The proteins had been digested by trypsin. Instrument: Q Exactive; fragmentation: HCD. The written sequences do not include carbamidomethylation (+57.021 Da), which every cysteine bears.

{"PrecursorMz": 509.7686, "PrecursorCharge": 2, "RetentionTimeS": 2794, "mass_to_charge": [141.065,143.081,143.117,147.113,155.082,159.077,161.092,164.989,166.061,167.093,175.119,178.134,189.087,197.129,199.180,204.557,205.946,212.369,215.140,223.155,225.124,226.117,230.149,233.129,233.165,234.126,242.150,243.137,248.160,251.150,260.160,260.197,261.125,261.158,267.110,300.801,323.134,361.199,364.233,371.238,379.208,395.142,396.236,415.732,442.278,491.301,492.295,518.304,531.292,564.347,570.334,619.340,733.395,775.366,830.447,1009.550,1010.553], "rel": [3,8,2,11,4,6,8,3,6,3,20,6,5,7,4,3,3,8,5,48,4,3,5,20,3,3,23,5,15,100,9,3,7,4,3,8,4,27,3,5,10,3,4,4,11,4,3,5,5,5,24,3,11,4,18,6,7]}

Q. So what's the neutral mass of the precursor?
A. Result 1017.523 Da; calc: (m/z − 1.00728) × 2.

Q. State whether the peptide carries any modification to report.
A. None.

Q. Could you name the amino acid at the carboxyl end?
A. Arginine (R).

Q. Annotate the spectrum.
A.
175.119,y1 +R
371.238,y3 +PV
442.278,y4 +A
570.334,y5 +Q
733.395,y6 +Y
830.447,y7 +P
415.732,y7(2+)
189.087,b2 +ST
161.092,a2

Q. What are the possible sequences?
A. STPYQAPVR
Reliability: high, 99%

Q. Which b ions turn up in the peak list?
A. b2.